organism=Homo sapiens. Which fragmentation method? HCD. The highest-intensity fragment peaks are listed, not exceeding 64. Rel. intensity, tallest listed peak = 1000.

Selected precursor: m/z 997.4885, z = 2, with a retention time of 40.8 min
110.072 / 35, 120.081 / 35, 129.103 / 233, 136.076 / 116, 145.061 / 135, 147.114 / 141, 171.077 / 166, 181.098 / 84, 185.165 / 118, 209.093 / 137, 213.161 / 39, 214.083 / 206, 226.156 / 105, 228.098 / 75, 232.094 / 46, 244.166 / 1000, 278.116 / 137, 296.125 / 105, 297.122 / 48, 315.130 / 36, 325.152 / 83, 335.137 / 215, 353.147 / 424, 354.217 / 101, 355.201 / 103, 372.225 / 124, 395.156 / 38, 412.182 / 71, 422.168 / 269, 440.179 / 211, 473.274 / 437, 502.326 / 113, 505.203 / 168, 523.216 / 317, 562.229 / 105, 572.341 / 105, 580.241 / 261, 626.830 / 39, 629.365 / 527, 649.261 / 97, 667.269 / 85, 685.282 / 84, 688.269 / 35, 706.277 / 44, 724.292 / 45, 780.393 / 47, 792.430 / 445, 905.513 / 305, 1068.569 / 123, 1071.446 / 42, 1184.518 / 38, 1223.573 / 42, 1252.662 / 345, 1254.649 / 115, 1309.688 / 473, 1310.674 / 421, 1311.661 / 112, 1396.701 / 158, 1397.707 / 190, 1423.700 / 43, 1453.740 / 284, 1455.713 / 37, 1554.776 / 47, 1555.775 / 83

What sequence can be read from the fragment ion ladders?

Neutral precursor mass: 1992.962 Da, from m/z 997.4885 at charge 2+.

y series (read from the C-terminus; start 19.018, water plus a proton):
y1 147.114: +128.096 = K
y2 244.166: +97.052 = P
y3 372.225: +128.059 = Q
y4 473.274: +101.049 = T
y5 572.341: +99.067 = V
y6 629.365: +57.024 = G
y7 792.430: +163.065 = Y
y8 905.513: +113.083 = L/I
y9 1068.569: +163.056 = Y
y11 1252.662: +184.093 = a mass that would fit P + S
y12 1309.688: +57.026 = G
y14 1453.740: +144.052 = a mass that would fit G + S
y15 1554.776: +101.036 = T
From the final y ion to the whole peptide (MH+): 439.19 = an unassigned stretch

b-ion series, N-terminus onward, starting at 1.007 (a proton):
b2 209.093: +208.086 = a mass that would fit A + H
b3 296.125: +87.032 = S
b4 353.147: +57.022 = G
b5 440.179: +87.032 = S
b? 685.282: +245.103 = a mass that would fit M + N

From these steps alone: <gap 208.086>SGST<gap 144.052>G<gap 184.093>YLYGVTQPK. L = Leu or Ile.

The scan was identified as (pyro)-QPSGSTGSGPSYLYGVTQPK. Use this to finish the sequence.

208.086: (pyro)-QP, 208.085 by calculation
144.052: GS, 144.053 by calculation
184.093: PS, 184.085 by calculation
Calculated mass 1992.943 Da; observed 1992.962 Da.

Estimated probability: 99%
What each peak is: 129.103 = y(1)-H2O+ | 136.076 = imm. Y | 145.061 = int(SG) | 147.114 = y(1)+ | 181.098 = a(2)+ | 209.093 = b(2)+ | 214.083 = int(SGS-H2O) | 226.156 = y(2)-H2O+ | 232.094 = int(SGS) | 244.166 = y(2)+ | 278.116 = b(3)-H2O+ | 296.125 = b(3)+ | 325.152 = a(4)+ | 335.137 = b(4)-H2O+ | 353.147 = b(4)+ | 354.217 = y(3)-H2O+ | 355.201 = y(3)-NH3+ | 372.225 = y(3)+ | 412.182 = a(5)+ | 422.168 = b(5)-H2O+ | 440.179 = b(5)+ | 473.274 = y(4)+ | 523.216 = b(6)-H2O+ | 572.341 = y(5)+ | 580.241 = b(7)-H2O+ | 626.830 = y(11)++ | 629.365 = y(6)+ | 667.269 = b(8)-H2O+ | 685.282 = b(8)+ | 724.292 = b(9)-H2O+ | 792.430 = y(7)+ | 905.513 = y(8)+ | 1068.569 = y(9)+ | 1071.446 = b(12)-H2O+ | 1184.518 = b(13)-H2O+ | 1252.662 = y(11)+ | 1309.688 = y(12)+ | 1453.740 = y(14)+ | 1554.776 = y(15)+ | 1555.775 = y(15)+ isotope